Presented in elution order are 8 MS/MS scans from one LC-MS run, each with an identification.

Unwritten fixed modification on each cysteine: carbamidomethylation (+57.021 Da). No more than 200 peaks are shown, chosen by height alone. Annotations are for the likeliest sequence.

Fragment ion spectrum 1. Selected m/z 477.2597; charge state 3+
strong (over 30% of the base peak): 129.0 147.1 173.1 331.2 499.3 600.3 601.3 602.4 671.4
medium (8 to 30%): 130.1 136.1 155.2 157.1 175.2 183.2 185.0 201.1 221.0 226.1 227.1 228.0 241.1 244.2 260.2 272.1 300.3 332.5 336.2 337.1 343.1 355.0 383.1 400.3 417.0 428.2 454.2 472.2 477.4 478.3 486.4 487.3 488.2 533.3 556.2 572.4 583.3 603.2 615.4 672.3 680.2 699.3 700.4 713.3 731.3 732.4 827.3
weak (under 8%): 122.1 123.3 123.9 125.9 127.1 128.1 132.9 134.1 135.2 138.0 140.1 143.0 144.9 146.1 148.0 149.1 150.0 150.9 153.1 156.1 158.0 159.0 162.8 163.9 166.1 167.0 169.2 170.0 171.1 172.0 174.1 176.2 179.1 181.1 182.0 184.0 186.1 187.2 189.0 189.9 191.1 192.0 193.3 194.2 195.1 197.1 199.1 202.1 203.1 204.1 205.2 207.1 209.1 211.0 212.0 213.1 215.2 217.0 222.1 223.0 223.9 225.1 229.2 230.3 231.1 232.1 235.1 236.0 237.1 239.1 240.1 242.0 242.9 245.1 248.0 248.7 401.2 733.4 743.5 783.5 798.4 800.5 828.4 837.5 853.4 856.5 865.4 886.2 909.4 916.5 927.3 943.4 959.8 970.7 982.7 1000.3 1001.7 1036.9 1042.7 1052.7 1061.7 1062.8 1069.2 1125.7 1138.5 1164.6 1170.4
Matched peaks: 147.1 y1 +K, 260.2 y2 +I, 331.2 y3 +A, 487.3 y5 +GV, 602.4 y6 +D, 731.3 y7 +E, 615.4 y11^2+, 201.1 b2 +TV, 486.4 b4 +RE, 600.3 b5 +N, 699.3 b6 +V, 943.4 b8 +ED, 472.2 b8^2+, 129.0 y1-H2O, 173.1 a2, 601.3 b5 13C, 603.2 y6 13C, 732.4 y7 13C
Match: TVRENVEDGVAIK [99%]

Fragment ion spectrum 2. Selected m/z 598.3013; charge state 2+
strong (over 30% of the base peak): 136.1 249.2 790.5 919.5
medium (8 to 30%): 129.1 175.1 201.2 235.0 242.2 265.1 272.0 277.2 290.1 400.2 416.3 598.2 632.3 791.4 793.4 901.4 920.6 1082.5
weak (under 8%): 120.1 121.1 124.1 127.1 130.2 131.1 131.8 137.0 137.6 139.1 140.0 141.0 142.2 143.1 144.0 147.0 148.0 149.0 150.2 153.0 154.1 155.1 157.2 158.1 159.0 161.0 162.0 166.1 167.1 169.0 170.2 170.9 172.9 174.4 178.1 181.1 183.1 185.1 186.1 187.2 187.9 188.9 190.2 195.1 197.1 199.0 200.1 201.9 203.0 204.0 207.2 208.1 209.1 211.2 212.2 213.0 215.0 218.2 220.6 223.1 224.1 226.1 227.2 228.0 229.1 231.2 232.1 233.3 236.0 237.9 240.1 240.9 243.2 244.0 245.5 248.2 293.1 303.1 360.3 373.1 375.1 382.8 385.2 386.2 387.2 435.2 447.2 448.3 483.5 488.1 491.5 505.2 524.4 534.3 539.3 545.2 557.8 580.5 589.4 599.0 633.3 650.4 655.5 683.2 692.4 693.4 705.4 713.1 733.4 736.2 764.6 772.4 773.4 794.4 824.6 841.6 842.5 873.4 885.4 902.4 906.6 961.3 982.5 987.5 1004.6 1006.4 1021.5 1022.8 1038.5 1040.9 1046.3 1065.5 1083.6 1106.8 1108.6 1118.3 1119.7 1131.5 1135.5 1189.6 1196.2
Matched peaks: 175.1 y1 +R, 416.3 y3 +IQ, 545.2 y4 +E, 632.3 y5 +S, 733.4 y6 +T, 790.5 y7 +G, 919.5 y8 +E, 1082.5 y9 +Y, 277.2 b2 +LY, 1021.5 b9, 772.4 y7-H2O, 901.4 y8-H2O, 1065.5 y9-NH3, 249.2 a2, 435.2 a4, 136.1 Imm-Y, 791.4 y7 13C, 920.6 y8 13C, 1083.6 y9 13C
Match: LYEGTSEIQR [99%]

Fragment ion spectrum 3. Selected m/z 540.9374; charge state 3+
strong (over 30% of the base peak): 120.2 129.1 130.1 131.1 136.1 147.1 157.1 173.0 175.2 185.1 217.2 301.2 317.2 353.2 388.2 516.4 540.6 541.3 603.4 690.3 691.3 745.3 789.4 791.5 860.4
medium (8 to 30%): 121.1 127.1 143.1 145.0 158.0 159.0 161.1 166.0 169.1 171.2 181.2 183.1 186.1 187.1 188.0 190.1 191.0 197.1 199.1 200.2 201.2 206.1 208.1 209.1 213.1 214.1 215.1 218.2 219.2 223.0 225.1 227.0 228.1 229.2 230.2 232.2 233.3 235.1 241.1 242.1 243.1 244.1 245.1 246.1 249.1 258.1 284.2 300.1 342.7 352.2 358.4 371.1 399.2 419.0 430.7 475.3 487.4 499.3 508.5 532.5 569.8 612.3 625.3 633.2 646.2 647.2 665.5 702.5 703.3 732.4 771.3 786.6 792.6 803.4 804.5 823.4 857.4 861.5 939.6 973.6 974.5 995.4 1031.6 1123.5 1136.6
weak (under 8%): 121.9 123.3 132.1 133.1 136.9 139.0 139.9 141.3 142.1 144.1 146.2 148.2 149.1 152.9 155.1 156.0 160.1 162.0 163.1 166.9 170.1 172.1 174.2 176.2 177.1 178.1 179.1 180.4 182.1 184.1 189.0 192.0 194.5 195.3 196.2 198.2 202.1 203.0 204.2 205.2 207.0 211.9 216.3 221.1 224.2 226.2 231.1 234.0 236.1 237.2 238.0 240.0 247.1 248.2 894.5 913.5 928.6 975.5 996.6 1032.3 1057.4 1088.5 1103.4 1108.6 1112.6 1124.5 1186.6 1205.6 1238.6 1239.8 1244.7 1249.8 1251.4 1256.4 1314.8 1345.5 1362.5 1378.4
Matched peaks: 175.2 y1 +R, 246.1 y2 +A, 317.2 y3 +A, 388.2 y4 +A, 516.4 y5 +Q, 603.4 y6 +S, 690.3 y7 +S, 791.5 y8 +T, 995.4 y10 +GF, 1123.5 y11 +Q, 1238.6 y12 +D, 185.1 b2 +LA, 229.2 y2-NH3, 300.1 y3-NH3, 913.5 b9-H2O, 157.1 a2 or y1-H2O, 120.2 Imm-F, 691.3 y7 13C, 792.6 y8 13C, 996.6 y10 13C, 1124.5 y11 13C
Match: LATPDQGFTSSQAAAR [99%]

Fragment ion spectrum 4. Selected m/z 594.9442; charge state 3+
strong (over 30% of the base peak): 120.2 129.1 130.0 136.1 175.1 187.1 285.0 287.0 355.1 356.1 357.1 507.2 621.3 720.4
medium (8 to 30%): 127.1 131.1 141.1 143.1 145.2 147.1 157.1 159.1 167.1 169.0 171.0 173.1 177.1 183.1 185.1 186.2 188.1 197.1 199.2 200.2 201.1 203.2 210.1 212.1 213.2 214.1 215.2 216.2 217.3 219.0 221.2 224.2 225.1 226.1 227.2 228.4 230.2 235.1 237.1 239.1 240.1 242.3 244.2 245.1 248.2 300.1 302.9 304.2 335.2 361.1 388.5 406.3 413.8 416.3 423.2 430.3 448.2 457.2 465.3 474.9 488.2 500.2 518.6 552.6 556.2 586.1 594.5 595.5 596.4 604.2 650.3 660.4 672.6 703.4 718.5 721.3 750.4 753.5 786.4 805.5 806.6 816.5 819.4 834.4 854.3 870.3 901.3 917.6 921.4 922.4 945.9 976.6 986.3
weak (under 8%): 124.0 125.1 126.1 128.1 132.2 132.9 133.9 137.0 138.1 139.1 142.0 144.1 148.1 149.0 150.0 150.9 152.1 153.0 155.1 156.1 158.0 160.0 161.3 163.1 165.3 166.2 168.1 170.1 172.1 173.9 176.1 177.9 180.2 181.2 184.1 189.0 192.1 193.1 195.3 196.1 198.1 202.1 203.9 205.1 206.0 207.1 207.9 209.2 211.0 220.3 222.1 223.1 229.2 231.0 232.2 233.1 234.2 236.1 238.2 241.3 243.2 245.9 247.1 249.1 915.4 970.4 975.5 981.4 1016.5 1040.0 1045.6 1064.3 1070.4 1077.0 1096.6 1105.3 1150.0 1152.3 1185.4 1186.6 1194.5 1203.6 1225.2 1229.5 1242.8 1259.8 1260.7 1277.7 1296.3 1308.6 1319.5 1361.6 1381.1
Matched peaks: 147.1 y1 +K, 248.2 y2 +T, 335.2 y3 +S, 406.3 y4 +A, 507.2 y5 +T, 621.3 y6 +N, 720.4 y7 +V, 981.4 y10 +GGF, 1096.6 y11 +D, 159.1 b2 +TG, 423.2 b4 +YT, 430.3 b8^2+, 129.1 y1-H2O, 230.2 y2-H2O, 703.4 y7-NH3, 141.1 b2-H2O, 304.2 b3-H2O, 120.2 Imm-F, 136.1 Imm-Y, 721.3 y7 13C
Match: TGYTTYDGGFVNTASTK [99%]

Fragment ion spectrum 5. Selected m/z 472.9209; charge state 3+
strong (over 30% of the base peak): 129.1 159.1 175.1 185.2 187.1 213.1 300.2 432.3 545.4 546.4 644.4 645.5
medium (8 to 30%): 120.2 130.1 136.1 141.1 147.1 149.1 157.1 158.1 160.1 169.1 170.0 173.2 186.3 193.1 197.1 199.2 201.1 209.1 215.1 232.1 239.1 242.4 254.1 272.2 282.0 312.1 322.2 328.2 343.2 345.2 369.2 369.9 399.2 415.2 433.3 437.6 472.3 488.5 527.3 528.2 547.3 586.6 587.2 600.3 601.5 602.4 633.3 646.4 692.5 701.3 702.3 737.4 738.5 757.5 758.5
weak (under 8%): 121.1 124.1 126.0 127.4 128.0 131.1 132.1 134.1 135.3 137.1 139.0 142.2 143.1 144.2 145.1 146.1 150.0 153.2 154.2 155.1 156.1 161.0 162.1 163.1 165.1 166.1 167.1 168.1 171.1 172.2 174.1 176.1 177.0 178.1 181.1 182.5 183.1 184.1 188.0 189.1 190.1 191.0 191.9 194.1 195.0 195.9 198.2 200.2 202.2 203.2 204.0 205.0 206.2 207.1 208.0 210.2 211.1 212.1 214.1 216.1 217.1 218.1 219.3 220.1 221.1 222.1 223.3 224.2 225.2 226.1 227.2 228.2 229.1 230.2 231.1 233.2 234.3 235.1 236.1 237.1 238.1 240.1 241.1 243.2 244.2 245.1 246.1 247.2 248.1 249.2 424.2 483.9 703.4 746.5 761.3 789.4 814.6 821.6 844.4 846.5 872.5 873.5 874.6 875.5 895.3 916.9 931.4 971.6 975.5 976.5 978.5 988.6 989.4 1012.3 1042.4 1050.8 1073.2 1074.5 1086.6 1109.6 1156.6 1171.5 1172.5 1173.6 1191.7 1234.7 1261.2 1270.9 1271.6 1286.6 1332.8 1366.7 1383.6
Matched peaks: 147.1 y1 +K, 545.4 y4 +ELR, 761.3 y6 +TD, 874.6 y7 +L, 300.2 b2 +WI, 757.5 b7, 872.5 b8 +D, 129.1 y1-H2O, 527.3 y4-H2O, 528.2 y4-NH3, 272.2 a2 or b5^2+, 159.1 Imm-W, 758.5 b7 13C, 875.5 y7 13C
Match: WIEGGLTDELRK [99%]

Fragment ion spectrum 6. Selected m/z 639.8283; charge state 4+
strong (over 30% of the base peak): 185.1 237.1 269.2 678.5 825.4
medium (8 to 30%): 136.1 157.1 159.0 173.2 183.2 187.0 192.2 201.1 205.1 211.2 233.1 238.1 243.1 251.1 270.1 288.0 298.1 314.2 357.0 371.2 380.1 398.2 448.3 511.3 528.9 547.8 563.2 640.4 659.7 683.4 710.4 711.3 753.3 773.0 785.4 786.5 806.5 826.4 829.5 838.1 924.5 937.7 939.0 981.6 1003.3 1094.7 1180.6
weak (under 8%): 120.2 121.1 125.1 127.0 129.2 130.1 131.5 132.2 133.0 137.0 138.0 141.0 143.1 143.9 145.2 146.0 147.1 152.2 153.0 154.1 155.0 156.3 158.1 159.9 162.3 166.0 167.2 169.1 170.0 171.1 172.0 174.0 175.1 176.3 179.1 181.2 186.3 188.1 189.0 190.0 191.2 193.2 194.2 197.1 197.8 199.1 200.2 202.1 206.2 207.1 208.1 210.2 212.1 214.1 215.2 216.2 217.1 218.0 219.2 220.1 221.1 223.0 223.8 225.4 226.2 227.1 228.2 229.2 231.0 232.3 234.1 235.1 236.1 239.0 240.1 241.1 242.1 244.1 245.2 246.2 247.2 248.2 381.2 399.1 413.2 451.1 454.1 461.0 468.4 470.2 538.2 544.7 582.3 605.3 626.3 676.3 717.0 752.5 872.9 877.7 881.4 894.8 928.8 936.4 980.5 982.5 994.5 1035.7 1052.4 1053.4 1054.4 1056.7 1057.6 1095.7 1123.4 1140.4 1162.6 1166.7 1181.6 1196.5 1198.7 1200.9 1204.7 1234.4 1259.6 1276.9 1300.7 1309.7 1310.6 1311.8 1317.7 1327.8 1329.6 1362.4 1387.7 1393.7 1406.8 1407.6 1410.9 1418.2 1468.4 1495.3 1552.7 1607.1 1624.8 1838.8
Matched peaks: 269.2 y2 +HI, 678.5 y7, 806.5 y8 +K, 1056.7 y10 +HL, 528.9 y10^2+, 1317.7 y12 +NF, 773.0 y14^2+ +NL, 937.7 y17^2+ +SLE, 1003.3 y18^2+ +M, 380.1 b3 +TYD, 451.1 b4 +A, 683.4 b6 +TM, 251.1 y2-H2O, 237.1 a2, 659.7 y12^2+ or b17^3+, 120.2 Imm-F, 136.1 Imm-Y, 381.2 b3 13C
Match: TYDATMSLENLNFHLKPGAALHI [99%]

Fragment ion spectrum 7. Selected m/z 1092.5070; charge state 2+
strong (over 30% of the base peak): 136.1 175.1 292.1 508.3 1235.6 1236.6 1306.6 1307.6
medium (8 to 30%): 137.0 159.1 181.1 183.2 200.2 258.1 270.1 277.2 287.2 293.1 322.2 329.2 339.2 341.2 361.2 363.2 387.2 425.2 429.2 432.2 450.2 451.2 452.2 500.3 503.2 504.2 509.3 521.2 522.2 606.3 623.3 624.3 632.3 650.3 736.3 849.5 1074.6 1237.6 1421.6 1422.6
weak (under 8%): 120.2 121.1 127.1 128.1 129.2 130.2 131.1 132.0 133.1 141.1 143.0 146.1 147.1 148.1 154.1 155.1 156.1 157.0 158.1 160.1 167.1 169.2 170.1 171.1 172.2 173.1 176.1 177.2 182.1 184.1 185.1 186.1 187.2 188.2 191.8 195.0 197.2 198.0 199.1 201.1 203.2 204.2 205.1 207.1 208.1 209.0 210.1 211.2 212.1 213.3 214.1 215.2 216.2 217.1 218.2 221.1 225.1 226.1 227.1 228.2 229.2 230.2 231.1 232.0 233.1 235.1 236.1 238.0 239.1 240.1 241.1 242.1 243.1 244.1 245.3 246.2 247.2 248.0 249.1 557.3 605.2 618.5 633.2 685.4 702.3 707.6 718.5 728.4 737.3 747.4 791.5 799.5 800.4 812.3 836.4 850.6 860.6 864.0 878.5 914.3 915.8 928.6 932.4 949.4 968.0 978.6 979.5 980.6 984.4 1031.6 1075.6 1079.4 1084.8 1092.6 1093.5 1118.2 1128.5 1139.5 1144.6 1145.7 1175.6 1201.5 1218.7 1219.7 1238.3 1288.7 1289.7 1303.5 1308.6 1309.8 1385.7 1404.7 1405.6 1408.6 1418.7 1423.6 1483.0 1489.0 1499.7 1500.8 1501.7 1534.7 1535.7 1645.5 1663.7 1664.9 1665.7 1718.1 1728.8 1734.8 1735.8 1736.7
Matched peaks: 175.1 y1 +R, 361.2 y2 +W, 508.3 y3 +F, 623.3 y4 +D, 736.3 y5 +I, 849.5 y6 +L, 978.6 y7 +E, 1235.6 y9 +PC, 1306.6 y10 +A, 1421.6 y11 +D, 1534.7 y12 +I, 1734.8 y14 +AE, 322.2 b3 +SAY, 450.2 b4 +Q, 521.2 b5 +A, 650.3 b6 +E, 878.5 b8 +ID, 949.4 b9 +A, 158.1 y1-NH3, 606.3 y4-NH3, 1288.7 y10-H2O, 1404.7 y11-NH3, 432.2 b4-H2O, 503.2 b5-H2O, 504.2 b5-NH3, 632.3 b6-H2O, 932.4 b9-NH3, 131.1 a2, 136.1 Imm-Y, 509.3 y3 13C, 624.3 y4 13C, 737.3 y5 13C, 850.6 y6 13C, 979.5 y7 13C, 1236.6 y9 13C, 1307.6 y10 13C, 1405.6 y11-NH3 13C, 1422.6 y11 13C, 1735.8 y14 13C
Match: SAYQAEIDAPCELIDFWR [99%]

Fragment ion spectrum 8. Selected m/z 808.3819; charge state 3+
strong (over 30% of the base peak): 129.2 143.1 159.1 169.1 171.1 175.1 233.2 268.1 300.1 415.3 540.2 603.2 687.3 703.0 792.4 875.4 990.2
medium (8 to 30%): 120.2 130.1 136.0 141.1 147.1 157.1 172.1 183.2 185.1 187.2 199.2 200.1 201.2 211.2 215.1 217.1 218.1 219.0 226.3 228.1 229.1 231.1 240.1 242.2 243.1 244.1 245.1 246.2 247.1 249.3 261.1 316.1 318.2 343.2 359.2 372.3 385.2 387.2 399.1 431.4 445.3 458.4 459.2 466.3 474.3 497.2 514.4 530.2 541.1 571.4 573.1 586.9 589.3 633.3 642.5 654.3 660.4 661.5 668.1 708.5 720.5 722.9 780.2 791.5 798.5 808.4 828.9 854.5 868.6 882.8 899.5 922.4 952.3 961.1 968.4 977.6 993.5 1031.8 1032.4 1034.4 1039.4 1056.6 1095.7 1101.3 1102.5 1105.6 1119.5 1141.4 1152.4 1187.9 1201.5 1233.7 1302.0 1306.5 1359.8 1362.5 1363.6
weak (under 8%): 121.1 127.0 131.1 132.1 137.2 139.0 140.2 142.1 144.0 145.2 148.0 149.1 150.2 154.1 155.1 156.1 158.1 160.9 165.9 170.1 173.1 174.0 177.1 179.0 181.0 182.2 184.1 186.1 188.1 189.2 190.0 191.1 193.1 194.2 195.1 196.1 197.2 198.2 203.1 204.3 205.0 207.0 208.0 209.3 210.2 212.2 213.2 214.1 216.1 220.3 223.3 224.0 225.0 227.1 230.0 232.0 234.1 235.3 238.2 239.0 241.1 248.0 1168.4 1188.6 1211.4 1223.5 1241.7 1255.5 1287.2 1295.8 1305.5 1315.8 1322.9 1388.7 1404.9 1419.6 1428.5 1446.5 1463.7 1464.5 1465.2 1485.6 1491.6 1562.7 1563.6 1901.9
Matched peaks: 175.1 y1 +R, 540.2 y4 +PHM, 687.3 y5 +F, 875.4 y7 +GM, 1119.5 y9 +ED, 1305.5 y10 +W, 1362.5 y11 +G, 1463.7 y12 +T, 1562.7 y13 +V, 171.1 b2 +GL, 300.1 b3 +E, 157.1 y1-H2O, 708.5 b13-H2O^2+, 143.1 a2, 120.2 Imm-F, 159.1 Imm-W, 1363.6 y11 13C, 1464.5 y12 13C
Match: GLEFPAVFVTGWEDGMFPHMR [90%]

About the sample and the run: The sample under study is from Mycolicibacterium smegmatis. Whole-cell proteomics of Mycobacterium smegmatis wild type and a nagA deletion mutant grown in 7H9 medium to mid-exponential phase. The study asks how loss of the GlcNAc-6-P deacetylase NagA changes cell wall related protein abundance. Recorded for this sample: material: whole cells; medium: Middlebrook 7H9; time: mid-exponential phase (OD600 0.8); genotype: nagA deletion mutant. Protein digestion was performed with trypsin. Note that the instrument was Orbitrap Fusion. MS2 resolution: low (0.5 m/z tolerance).